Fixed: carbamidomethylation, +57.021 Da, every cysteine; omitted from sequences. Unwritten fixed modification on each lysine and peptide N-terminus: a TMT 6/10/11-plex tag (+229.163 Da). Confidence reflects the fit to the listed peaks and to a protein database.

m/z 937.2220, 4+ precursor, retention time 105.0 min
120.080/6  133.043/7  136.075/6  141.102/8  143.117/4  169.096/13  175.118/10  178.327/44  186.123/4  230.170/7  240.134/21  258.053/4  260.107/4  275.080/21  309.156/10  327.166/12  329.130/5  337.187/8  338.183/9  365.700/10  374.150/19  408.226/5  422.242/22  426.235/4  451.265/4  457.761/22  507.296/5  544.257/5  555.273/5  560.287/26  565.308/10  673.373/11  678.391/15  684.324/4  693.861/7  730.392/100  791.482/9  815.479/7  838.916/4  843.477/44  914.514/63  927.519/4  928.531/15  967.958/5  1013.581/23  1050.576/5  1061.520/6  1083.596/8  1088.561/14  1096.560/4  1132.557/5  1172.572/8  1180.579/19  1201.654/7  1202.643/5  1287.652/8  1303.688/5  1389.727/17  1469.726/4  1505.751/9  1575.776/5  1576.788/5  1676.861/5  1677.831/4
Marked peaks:
- y1, 175.118
- y2, 338.183
- y3, 451.265
- y4, 565.308
- y5, 678.391
- y6, 791.482
- y7, 928.531
- y8, 1088.561
- y9, 1201.654
- y11, 1389.727
- y13, 1575.776
- y14, 1676.861
- y14²⁺, 838.916
- y16²⁺, 967.958
- y21²⁺, 1180.579
- b4, 560.287
- b5, 673.373
- b6, 730.392
- b7, 843.477
- b8, 914.514
- b9, 1013.581
- b11, 1287.652
- a7, 815.479
- PA-CO internal, 141.102
- PA internal, 169.096
- PAA internal, 240.134
- VC internal, 260.107
- CN internal, 275.080
- PAAS internal, 327.166
- VCN internal, 374.150
- PAASV internal, 426.235
- PAASVE internal, 555.273
- imm C(cam), 133.043
- imm Y, 136.075
- cleaved tag, 230.170
- y13 isotope, 1576.788
Peptide candidates:
  SAGDLGIAVCNVPAASVEETADSTLCHILNLYR 0.99
Modifications: only the fixed ones | Formula: C157[13C]4H262N43[15N]O54S2 | Calculated monoisotopic mass: 3744.8654 Da | Error: -1.7 ppm | Cleavages seen: 21 of 32 | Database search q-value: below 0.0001 | From protein: C-terminal-binding protein 1 (CTBP1, Q13363) | Position in protein: 109-141 | Neutral mass: 3744.859 Da | Stretches of unproven order: S1-D4, C10-N11, P13-V17, A21-D22, S23-T24

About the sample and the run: Sampled organism(s): Homo sapiens. Proteins were proteolysed with trypsin. Fragmentation: HCD; instrument: Orbitrap Fusion Lumos.